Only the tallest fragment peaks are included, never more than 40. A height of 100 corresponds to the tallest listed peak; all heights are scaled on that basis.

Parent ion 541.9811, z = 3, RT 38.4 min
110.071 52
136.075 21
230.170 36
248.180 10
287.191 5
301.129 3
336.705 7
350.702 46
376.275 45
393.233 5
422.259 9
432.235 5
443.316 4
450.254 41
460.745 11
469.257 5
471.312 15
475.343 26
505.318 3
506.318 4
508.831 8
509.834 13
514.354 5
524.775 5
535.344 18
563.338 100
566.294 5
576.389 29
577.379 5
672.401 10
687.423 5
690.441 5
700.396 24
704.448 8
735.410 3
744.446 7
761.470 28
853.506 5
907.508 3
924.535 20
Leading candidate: (tmt)-GYIHYGQTVK(tmt) (99%)
Modifications: a TMT 6/10/11-plex tag on the N-terminus and a TMT 6/10/11-plex tag on K10 | Formula: C70[13C]8H120N16[15N]2O19 | Theoretical neutral mass: 1622.9186 Da | Precursor error: +1.8 ppm | Observed mass: 1622.921 Da | Order taken from the database: none
Peak annotations:
ion	m/z
y1	376.28
y2	475.34
y3	576.39
y4	704.45
y5	761.47
y6	924.54
b1	287.19
b2	450.25
b3	563.34
b4	700.40
b4²⁺	350.70
b5²⁺	432.24
b6²⁺	460.75
b7²⁺	524.78
y4-NH3	687.42
y5-NH3	744.45
y6-NH3	907.51
b8-H2O²⁺	566.29
a2	422.26
a3	535.34
a4	672.40
int. HY	301.13
immonium H	110.07
immonium Y	136.08
whole tag	230.17

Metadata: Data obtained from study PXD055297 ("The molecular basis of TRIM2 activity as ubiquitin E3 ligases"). The study covers Homo sapiens and Mus musculus. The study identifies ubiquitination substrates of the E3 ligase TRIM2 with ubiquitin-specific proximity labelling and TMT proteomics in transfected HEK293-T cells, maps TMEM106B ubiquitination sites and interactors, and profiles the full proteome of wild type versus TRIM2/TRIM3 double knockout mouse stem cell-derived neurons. Sample conditions: method: TMT isobaric labelling, high pH reversed-phase fractionation, nanoLC-MS/MS DDA; fraction: fraction 3. The enzyme used for digestion was trypsin. Peptide fragmentation: HCD.